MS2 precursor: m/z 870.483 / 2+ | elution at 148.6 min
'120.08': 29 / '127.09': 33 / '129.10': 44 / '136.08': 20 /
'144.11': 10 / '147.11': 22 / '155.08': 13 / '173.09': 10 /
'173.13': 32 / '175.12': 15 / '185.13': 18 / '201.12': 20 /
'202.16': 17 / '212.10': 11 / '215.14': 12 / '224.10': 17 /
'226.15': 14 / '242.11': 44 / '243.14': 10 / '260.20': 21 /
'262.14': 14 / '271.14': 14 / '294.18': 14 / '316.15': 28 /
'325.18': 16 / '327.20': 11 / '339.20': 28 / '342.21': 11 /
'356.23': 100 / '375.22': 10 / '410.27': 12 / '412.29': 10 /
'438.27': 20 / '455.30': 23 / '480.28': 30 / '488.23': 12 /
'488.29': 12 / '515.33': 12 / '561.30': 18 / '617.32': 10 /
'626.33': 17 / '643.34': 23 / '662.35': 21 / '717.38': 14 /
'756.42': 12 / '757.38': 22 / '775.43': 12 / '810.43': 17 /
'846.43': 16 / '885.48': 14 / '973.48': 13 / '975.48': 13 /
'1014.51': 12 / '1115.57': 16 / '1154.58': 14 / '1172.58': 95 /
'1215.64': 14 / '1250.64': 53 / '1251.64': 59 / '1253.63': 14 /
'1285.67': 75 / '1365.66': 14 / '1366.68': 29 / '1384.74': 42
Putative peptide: (carb)-IAKVLGTEELYGYLK
Reliability: fairly confident
Other candidates: -
Modified residues: carbamylation on the N-terminus | Chemical formula: C81H130N18O24 | Theoretical neutral mass: 1738.9505 Da | Explained intensity: 42% | Bonds covered: 10 of 14 | Protein: Casein kinase II subunit alpha' (CSNK2A2, P19784) | Position in protein: 246-260 | Taxon: Homo sapiens | Neutral mass: 1738.951 Da
Peak labels:
129.10  a1
136.08  immonium Y
147.11  y1
260.20  y2
339.20  b3-NH3
356.23  b3
412.29  internal AKVL
438.27  b4-NH3
455.30  b4
480.28  y4
643.34  y5
756.42  y6
1014.51  y8
1115.57  y9
1154.58  y10-H2O
1172.58  y10
1285.67  y11
1384.74  y12

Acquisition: Species: Homo sapiens. The sample: strain: LoVo. The protease used was trypsin. Fragmentation | HCD.